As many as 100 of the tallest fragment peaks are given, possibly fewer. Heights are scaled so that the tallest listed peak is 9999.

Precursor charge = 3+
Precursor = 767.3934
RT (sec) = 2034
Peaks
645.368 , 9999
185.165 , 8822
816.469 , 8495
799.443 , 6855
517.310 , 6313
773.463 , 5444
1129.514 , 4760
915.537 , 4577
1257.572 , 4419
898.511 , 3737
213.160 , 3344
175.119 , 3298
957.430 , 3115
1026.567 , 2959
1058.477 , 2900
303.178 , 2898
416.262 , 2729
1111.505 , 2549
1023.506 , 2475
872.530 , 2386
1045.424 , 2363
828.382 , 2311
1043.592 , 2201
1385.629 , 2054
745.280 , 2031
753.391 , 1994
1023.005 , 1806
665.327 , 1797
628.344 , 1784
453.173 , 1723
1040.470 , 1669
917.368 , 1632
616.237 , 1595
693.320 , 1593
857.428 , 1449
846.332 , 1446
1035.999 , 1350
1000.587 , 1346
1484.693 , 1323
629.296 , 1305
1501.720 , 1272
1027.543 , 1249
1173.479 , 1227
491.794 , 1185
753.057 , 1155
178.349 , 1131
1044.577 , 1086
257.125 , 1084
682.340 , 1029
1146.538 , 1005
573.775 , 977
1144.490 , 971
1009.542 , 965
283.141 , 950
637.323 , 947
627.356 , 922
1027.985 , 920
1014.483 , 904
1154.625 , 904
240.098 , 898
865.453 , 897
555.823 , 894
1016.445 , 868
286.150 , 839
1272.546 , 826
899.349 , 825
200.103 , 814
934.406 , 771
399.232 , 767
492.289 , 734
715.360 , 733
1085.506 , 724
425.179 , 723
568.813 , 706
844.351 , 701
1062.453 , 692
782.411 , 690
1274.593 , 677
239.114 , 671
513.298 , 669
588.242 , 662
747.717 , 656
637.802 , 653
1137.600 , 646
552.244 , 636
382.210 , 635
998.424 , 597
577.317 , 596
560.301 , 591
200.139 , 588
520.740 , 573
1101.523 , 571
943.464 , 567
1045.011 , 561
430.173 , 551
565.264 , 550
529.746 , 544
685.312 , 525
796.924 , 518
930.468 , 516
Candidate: IVGEEHYETAQQVK[Carbamyl]QTLQR (0.90)
Chemical formula: C98H158N30O34
From protein: ATP synthase subunit beta, chloroplastic (atpB, P19366)
Organism: Arabidopsis thaliana
Measured neutral mass: 2299.158 Da
Order taken from the database: I1-V2, G3-H6
Assignments: y(1)+ at 175.119, a(2)+ at 185.165, internal-AQ at 200.103, b(2)+ at 213.160, internal-QQ at 257.125, y(2)-NH3+ at 286.150, y(2)+ at 303.178, y(3)-NH3+ at 399.232, y(3)+ at 416.262, internal-EHY at 430.173, internal-GEEH at 453.173, y(8)-H2O++ at 513.298, y(4)+ at 517.310, b(9)-H2O++ at 520.740, b(9)++ at 529.746, b(10)++ at 565.264, y(9)-H2O++ at 577.317, y(5)-H2O+ at 627.356, y(5)-NH3+ at 628.344, b(11)++ at 629.296, y(5)+ at 645.368, b(6)+ at 665.327, b(12)++ at 693.320, y(6)-NH3+ at 799.443, y(6)+ at 816.469, b(7)+ at 828.382, y(7)-NH3+ at 898.511, y(7)+ at 915.537, b(8)+ at 957.430, y(8)-NH3+ at 1026.567, y(17)-NH3++ at 1035.999, b(9)-H2O+ at 1040.470, y(8)+ at 1043.592, b(9)+ at 1058.477, a(10)+ at 1101.523, b(10)-H2O+ at 1111.505, b(10)+ at 1129.514, y(9)-NH3+ at 1154.625, b(11)+ at 1257.572, b(12)+ at 1385.629, b(13)+ at 1484.693

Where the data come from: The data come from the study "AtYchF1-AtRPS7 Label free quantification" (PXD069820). The sample was taken from Arabidopsis thaliana. Sample conditions: material: whole seedlings; time: 11 days old. Enzyme: trypsin. These are HCD spectra acquired on Orbitrap Fusion Lumos.